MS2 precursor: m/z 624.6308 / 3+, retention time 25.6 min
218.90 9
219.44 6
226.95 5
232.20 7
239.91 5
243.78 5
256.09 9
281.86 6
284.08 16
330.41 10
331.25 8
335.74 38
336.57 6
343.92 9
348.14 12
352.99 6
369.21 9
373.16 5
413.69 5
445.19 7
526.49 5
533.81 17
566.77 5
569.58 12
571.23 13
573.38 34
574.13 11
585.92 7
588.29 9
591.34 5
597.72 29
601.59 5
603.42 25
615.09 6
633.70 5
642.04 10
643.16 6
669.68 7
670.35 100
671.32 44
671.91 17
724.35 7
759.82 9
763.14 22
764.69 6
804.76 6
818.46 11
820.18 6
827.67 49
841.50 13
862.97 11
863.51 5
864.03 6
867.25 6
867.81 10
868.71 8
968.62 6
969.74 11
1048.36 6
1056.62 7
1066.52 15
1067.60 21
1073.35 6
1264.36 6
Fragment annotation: 218.90 -> b2; 335.74 -> y7^2; 348.14 -> b3; 445.19 -> b4-NH3; 533.81 -> y11^2; 573.38 -> y6; 591.34 -> b5; 597.72 -> y12^2; 670.35 -> y7; 671.32 -> y7 isotope; 763.14 -> y15^2; 818.46 -> y16-H2O^2; 827.67 -> y16^2; 862.97 -> y17^2; 969.74 -> y10; 1066.52 -> y11
Top hit: M[Oxidation]AENESKPEGLPPSQGGK
Match probability: 99%
PTMs: oxidation on M1
Elemental formula: C77H126N22O30S
Error: -1.3 ppm
Explained intensity: 51%

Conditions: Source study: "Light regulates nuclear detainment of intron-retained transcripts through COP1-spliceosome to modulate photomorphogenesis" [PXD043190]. This sample is of Arabidopsis thaliana origin. Sample details: genotype: DCS5 overexpression (YFP tag); treatment: immunoprecipitation bait DCS5 (YFP tag). Proteins were subjected to digestion with trypsin. Note that the data were acquired on Orbitrap Fusion with HCD fragmentation. Low-resolution MS/MS; allow 0.5 m/z on fragment masses.